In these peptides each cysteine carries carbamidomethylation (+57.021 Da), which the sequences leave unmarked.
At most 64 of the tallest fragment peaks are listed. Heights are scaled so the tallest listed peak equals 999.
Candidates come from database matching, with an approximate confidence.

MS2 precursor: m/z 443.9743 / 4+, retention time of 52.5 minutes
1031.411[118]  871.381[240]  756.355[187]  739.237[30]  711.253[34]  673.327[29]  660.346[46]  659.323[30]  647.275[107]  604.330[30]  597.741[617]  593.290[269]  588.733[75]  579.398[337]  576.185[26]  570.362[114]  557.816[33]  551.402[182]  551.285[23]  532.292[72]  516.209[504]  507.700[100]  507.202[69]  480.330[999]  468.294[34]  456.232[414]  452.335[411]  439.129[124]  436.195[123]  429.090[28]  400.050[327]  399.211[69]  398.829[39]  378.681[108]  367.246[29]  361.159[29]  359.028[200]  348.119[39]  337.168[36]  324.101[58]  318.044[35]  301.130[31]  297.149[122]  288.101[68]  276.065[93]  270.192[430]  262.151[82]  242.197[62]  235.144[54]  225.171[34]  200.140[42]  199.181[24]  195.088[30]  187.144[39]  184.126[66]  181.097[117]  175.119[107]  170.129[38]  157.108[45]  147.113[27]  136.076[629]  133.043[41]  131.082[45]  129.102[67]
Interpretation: RLPLVYCDYHGHSR
Match confidence: 0.99
Close rivals: none in contention
Explained intensity: 80% | From protein: Cytosolic carboxypeptidase 1 (AGTPBP1, Q9UPW5) | Location: 1008-1021 | Species: Homo sapiens
Peak identities: b4 = 480.330, immonium Y = 136.076, y9++ = 597.741, y8++ = 516.209, b2 = 270.192, y4 = 456.232, a4 = 452.335, b5 = 579.398, y5 = 593.290, y7 = 871.381, y6 = 756.355, a5 = 551.402, YCD internal = 439.129, y7++ = 436.195, y5++ = 297.149, y8 = 1031.411, y6++ = 378.681, y1 = 175.119, y10++ = 647.275, y8-NH3++ = 507.700, CD internal = 276.065, y2 = 262.151, y9-H2O++ = 588.733, y3 = 399.211, y8-H2O++ = 507.202, b3++ = 184.126, a2 = 242.197, YC internal = 324.101, y1-H2O = 157.108, immonium C(cam) = 133.043, y9+++ = 398.829, YH internal = 301.130, b10++ = 659.323, HG internal = 195.088, b3 = 367.246, CDYH internal = 576.185

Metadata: Organism(s): Homo sapiens. Sample details: strain: HEK293T; material: cells. The enzyme used for digestion was trypsin. Peptide fragmentation: HCD.